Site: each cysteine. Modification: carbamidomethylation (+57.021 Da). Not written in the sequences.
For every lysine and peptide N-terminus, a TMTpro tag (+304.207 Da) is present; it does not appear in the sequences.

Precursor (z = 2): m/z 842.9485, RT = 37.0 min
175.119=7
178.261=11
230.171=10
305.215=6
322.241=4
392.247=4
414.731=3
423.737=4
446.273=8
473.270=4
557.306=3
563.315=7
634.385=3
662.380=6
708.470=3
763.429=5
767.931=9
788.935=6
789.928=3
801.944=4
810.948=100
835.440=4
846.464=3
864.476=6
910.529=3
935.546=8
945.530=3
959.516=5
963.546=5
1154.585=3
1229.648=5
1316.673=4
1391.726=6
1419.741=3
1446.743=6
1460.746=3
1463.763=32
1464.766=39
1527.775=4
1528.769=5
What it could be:
1. SGNVTTVM(+15.99)ETIGR - very high, 99%
Chemical formula: C63[13C]7H122N18[15N]2O25S; Error: +2.3 ppm; Cleavages seen: 8 of 12; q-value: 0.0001; Protein match: Complex I assembly factor ACAD9, mitochondrial (Acad9, Q8JZN5); Species: Mus musculus; Residues whose order the peaks leave open: G2-N3, M8-E9, T10-G12
Fragment matches:
| m/z | ion |
|---|---|
| 175.119 | y1 |
| 446.273 | y4 |
| 392.247 | b1 |
| 563.315 | b3 |
| 662.380 | b4 |
| 763.429 | b5 |
| 864.476 | b6 |
| 963.546 | b7 |
| 557.306 | y5-H2O |
| 959.516 | y9-CH4SO |
| 1229.648 | y12-CH4SO |
| 846.464 | b6-H2O |
| 945.530 | b7-H2O |
| 634.385 | a4 |
| 935.546 | a7 |
| 810.948 | precursor-CH4SO^2+ |
| 305.215 | whole tag |

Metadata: organism=Mus musculus. Sample details: material: heart. Peptides were produced with trypsin as the protease. Spectra from Orbitrap Fusion Lumos, fragmentation method HCD.